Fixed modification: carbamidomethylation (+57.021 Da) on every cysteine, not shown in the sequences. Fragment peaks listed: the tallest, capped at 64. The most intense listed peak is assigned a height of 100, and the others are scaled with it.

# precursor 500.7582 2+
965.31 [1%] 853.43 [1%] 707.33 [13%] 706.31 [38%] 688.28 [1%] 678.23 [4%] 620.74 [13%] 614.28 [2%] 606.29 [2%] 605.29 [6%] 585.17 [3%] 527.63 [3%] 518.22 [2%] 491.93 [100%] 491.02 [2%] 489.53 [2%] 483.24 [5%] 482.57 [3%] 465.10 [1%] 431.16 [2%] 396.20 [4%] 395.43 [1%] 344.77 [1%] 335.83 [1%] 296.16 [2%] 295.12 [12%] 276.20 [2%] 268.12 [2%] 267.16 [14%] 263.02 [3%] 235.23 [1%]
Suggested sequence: FFTSSGGLGK
How sure: confident
Elemental formula: C46H69N11O14; Precursor error: -0.7 ppm; Explained intensity: 80%; Bond coverage: 4 of 9; Protein: phosphoglucomutase (alpha-D-glucose-1,6-bisphosphate-dependent) (KP509_39G013100, A0A8T2PY76)
Assigned peaks:
965.31 [1%][unknown] 853.43 [1%][unknown] 707.33 [13%][y8 isotope] 706.31 [38%][y8] 688.28 [1%][y8-H2O] 678.23 [4%][unknown] 620.74 [13%][unknown] 614.28 [2%][unknown] 606.29 [2%][y7 isotope] 605.29 [6%][y7] 585.17 [3%][unknown] 527.63 [3%][unknown] 518.22 [2%][y6] 491.93 [100%][p-H2O(2+)] 491.02 [2%][unknown] 489.53 [2%][unknown] 483.24 [5%][b4] 482.57 [3%][unknown] 465.10 [1%][unknown] 431.16 [2%][y5] 396.20 [4%][b3] 395.43 [1%][unknown] 344.77 [1%][unknown] 335.83 [1%][unknown] 296.16 [2%][unknown] 295.12 [12%][b2] 276.20 [2%][unknown] 268.12 [2%][unknown] 267.16 [14%][a2] 263.02 [3%][unknown] 235.23 [1%][unknown]

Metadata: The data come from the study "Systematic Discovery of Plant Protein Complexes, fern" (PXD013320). Origin (species): Ceratopteris richardii. Experimental condition: run type: fraction series; material: frond extract; extract: native extract, size exclusion chromatography. Protease for the digest: trypsin. The instrument used was Orbitrap Fusion. MS2 resolution: low (0.5 m/z tolerance).